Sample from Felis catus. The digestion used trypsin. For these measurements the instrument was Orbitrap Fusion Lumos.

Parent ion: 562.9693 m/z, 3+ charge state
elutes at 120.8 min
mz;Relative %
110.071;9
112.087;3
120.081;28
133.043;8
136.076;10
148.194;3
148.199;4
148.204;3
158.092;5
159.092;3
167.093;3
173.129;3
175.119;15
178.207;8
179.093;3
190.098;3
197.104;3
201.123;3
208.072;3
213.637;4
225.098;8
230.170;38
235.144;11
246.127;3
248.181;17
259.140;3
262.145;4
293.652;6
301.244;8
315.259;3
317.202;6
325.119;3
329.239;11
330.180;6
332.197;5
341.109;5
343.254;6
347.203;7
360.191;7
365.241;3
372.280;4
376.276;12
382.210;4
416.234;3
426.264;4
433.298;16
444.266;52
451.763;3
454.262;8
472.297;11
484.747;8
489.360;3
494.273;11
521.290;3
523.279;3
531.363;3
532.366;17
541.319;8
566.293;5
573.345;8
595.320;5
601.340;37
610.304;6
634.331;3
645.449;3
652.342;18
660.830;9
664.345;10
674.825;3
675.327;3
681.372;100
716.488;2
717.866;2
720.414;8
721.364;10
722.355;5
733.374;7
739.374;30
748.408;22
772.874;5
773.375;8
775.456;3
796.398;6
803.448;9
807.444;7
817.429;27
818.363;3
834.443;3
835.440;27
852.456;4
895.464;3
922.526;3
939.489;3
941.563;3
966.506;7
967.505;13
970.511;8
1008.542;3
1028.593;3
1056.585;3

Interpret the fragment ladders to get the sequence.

The 3+ precursor at m/z 562.9693 corresponds to a neutral mass of 1685.886 Da.

y series (read from the C-terminus; start 19.018, water plus a proton):
y1 175.119: +156.101 = R
y3 347.203: +172.084 = perhaps A + T (order unknown)
y4 494.273: +147.070 = F
y5 595.320: +101.047 = T
y6 652.342: +57.022 = G
y7 739.374: +87.032 = S
y8 852.456: +113.082 = L/I
y9 939.489: +87.033 = S
From the last y ion to the intact peptide (MH+): 747.40 = a gap, left open

b series, N-terminal end first, starting from the mass of a proton (1.007):
b1 343.254: +342.247 = L/I with the terminal +229.16
b2 472.297: +129.043 = E
b3 601.340: +129.043 = E
b4 748.408: +147.068 = F
b5 835.440: +87.032 = S

Partial sequence: (+229.16)-LEEFSLSGTF{172.084}R. Leu and Ile weigh the same, so both are written L.

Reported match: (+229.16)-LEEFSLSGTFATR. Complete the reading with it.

AT accounts for the 172.084 gap (calc. 172.085).
Total: 1685.883 Da calculated, 1685.886 Da from the precursor.

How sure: almost certain, 99%
Matched peaks:
112.087	imm. R-NH3
120.081	imm. F
158.092	y1-NH3
175.119	y1
230.170	tag ion
259.140	y2-NH3
315.259	a1
330.180	y3-NH3
343.254	b1
347.203	y3
472.297	b2
494.273	y4
573.345	a3
595.320	y5
601.340	b3
634.331	y6-H2O
652.342	y6
720.414	a4
721.364	y7-H2O
739.374	y7
748.408	b4
807.444	a5
817.429	b5-H2O
834.443	y8-H2O
835.440	b5
852.456	y8
939.489	y9